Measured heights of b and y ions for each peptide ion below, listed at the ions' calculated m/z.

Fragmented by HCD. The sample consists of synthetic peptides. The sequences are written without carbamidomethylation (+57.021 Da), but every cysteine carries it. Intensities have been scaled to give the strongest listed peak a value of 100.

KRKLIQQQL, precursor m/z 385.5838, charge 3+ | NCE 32
132.102 (61) [y1]
260.160 (2) [y2]
263.695 (3) [b4^2]
285.203 (10) [b2]
320.237 (39) [b5^2]
384.266 (78) [b6^2]
413.298 (8) [b3]
448.295 (100) [b7^2]
512.325 (11) [b8^2]
526.382 (26) [b4]
639.466 (44) [b5]
767.525 (33) [b6]
895.584 (9) [b7]

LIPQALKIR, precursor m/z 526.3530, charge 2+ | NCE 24
175.119 (1) [y1]
227.175 (7) [b2]
288.203 (1) [y2]
364.742 (1) [y6^2]
413.269 (100) [y7^2]
416.298 (1) [y3]
469.811 (1) [y8^2]
529.382 (1) [y4]
600.419 (2) [y5]
636.408 (1) [b6]
728.478 (1) [y6]
825.531 (21) [y7]
877.587 (1) [b8]

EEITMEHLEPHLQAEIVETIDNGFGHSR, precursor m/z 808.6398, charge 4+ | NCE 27
259.092 (30) [b2]
262.151 (14) [y2]
330.664 (7) [y6^2]
372.177 (13) [b3]
387.686 (18) [y7^2]
456.231 (26) [y4]
501.741 (16) [y9^2]
552.265 (17) [y10^2]
603.300 (22) [y5]
660.321 (31) [y6]
673.806 (28) [b11^2]
707.355 (100) [y19^3]
774.364 (16) [y7]
787.384 (18) [y14^2]
794.377 (17) [b13^2]
822.902 (16) [y15^2]
889.391 (68) [y8]
894.417 (40) [b15^2]
943.474 (16) [y17^2]
950.959 (47) [b16^2]
954.128 (30) [y25^3]
991.822 (18) [y26^3]
1000.493 (44) [b17^2]
1002.475 (23) [y9]
1065.015 (41) [b18^2]
1112.493 (41) [b9]
1115.538 (39) [b19^2]

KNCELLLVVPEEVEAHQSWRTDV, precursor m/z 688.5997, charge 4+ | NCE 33
118.086 (11) [y1]
243.145 (3) [b2]
323.155 (2) [b5^2]
338.674 (1) [y5^2]
379.697 (6) [b6^2]
403.176 (3) [b3]
436.239 (10) [b7^2]
485.773 (5) [b8^2]
490.262 (5) [y4]
514.749 (5) [y8^2]
532.218 (3) [b4]
550.268 (4) [y9^2]
561.597 (40) [y14^3]
594.620 (2) [y15^3]
614.789 (2) [y10^2]
645.302 (14) [b5]
664.323 (6) [y11^2]
676.341 (6) [y5]
728.844 (11) [y12^2]
758.387 (31) [b6]
763.373 (13) [y6]
793.366 (17) [y13^2]
841.892 (100) [y14^2]
871.471 (40) [b7]
891.426 (21) [y15^2]
891.432 (21) [y7]
940.961 (2) [y16^2]
970.539 (24) [b8]
1028.491 (9) [y8]
1069.607 (4) [b9]
1099.528 (6) [y9]
1228.571 (5) [y10]
1327.639 (2) [y11]

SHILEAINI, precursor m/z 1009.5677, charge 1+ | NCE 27
225.098 (43) [b2]
338.182 (56) [b3]
451.266 (29) [b4]
580.309 (58) [b5]
651.346 (100) [b6]
764.430 (89) [b7]
878.473 (22) [b8]

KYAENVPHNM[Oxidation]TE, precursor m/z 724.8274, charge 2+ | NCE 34
148.060 (3) [y1]
249.108 (6) [y2]
292.166 (17) [b2]
363.203 (9) [b3]
396.144 (6) [y3]
470.238 (13) [b8^2]
492.245 (8) [b4]
510.186 (12) [y4]
527.259 (32) [b9^2]
600.777 (25) [b10^2]
606.288 (6) [b5]
647.245 (14) [y5]
651.301 (8) [b11^2]
705.357 (42) [b6]
744.298 (100) [y6]
802.409 (4) [b7]
843.367 (7) [y7]
939.468 (12) [b8]
957.409 (6) [y8]
1053.511 (5) [b9]
1086.452 (5) [y9]
1157.489 (16) [y10]
1320.552 (8) [y11]